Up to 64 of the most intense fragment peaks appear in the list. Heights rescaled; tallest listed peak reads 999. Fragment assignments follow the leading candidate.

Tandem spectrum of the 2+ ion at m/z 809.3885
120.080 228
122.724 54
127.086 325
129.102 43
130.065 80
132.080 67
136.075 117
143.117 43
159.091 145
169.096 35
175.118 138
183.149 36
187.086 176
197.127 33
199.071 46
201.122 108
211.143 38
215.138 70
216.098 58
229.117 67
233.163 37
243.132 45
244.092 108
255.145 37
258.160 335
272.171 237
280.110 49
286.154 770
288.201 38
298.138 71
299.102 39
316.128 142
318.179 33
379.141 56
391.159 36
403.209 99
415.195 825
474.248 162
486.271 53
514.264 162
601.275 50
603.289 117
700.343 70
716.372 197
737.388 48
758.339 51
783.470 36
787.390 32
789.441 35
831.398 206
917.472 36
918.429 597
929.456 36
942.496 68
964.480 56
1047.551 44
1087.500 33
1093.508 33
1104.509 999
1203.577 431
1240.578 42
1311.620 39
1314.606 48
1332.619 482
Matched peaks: 159.091 = immonium W; 175.118 = y1+; 201.122 = internal EV-CO; 215.138 = internal LE-CO; 229.117 = internal EV; 243.132 = internal LE; 255.145 = y2-NH3+; 258.160 = a2+; 272.171 = y2+; 286.154 = b2+; 316.128 = internal WE; 403.209 = y3+; 415.195 = b3+; 474.248 = y4+; 486.271 = a4+; 514.264 = b4+; 601.275 = internal WEVW; 603.289 = y5+; 700.343 = b5+; 716.372 = y6+; 831.398 = y7+; 918.429 = y8+; 1104.509 = y9+; 1203.577 = y10+; 1314.606 = y11-H2O+; 1332.619 = y11+
Proposed peptide: VWEVWSDLEAMPR
Reliability: 0.99
Close rivals: nothing close
Modifications: none
Elemental formula: C74H108N18O21S
Monoisotopic mass: 1616.7657 Da
Mass error: -2.0 ppm
Share of listed intensity explained: 73%
Backbone bonds with an ion: 11 of 12
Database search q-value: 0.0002

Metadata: The peptides come from proteins digested with trypsin. Measured on Q Exactive (HCD).